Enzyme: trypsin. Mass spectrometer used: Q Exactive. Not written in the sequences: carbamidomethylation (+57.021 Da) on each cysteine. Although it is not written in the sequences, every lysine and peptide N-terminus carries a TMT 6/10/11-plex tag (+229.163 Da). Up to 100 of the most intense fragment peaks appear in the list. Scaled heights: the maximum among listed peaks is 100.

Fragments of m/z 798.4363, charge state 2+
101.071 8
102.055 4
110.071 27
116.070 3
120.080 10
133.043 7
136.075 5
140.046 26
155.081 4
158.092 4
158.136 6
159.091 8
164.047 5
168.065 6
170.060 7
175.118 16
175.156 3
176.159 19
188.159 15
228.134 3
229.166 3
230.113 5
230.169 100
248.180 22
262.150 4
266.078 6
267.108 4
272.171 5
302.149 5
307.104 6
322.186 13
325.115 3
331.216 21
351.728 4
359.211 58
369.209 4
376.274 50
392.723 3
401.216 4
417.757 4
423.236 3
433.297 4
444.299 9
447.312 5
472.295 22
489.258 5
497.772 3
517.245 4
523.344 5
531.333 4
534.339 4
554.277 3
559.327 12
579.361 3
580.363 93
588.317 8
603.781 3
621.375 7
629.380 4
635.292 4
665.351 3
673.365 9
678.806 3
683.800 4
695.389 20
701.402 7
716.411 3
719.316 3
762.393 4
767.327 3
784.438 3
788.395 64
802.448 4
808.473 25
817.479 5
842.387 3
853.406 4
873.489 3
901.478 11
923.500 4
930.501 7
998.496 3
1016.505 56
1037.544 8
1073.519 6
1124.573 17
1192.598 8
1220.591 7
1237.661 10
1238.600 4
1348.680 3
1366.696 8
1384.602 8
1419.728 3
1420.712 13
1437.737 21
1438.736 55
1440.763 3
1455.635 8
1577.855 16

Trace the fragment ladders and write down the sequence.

The precursor at m/z 798.4363, charge 2+, has a neutral mass of 1594.858 Da.

Series: y; read from: C-terminus; start: water plus a proton (19.018):
y1 376.274: +357.256 = K(+229.16)
y2 523.344: +147.070 = F
y3 580.363: +57.019 = G
y4 695.389: +115.026 = D
y5 808.473: +113.084 = L/I
y6 923.500: +115.027 = D
y7 1037.544: +114.044 = N
y8 1124.573: +87.029 = S
y9 1237.661: +113.088 = L/I
Step from the last y ion to MH+: 358.20 = E with the terminal +229.16

b fragments, read from the N-terminus, starting with one proton (1.007):
b1 359.211: +358.204 = E with the terminal +229.16
b2 472.295: +113.084 = L/I
b3 559.327: +87.032 = S
b4 673.365: +114.038 = N
b5 788.395: +115.030 = D
b6 901.478: +113.083 = L/I
b7 1016.505: +115.027 = D
b8 1073.519: +57.014 = G
b9 1220.591: +147.072 = F
Final b -> MH+ less water: 357.26 = K(+229.16)

Match: ELSNDIDGFK, calculated mass 1594.861 Da. Telling L from I takes more than these masses.

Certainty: confident
Fragment assignments: 230.169 is cleaved tag, 580.363 is y3, 788.395 is b5, 359.211 is b1, 1016.505 is b7, 376.274 is y1, 808.473 is y5, 472.295 is b2, 331.216 is a1, 695.389 is y4, 1124.573 is y8, 559.327 is b3, 901.478 is b6, 120.080 is immonium F, 1237.661 is y9, 444.299 is a2, 673.365 is b4, 1037.544 is y7, 1192.598 is a9, 1220.591 is b9, 1073.519 is b8, 523.344 is y2, 923.500 is y6, 102.055 is immonium E, 531.333 is a3, 998.496 is b7-H2O, 873.489 is a6, 554.277 is y8-NH3++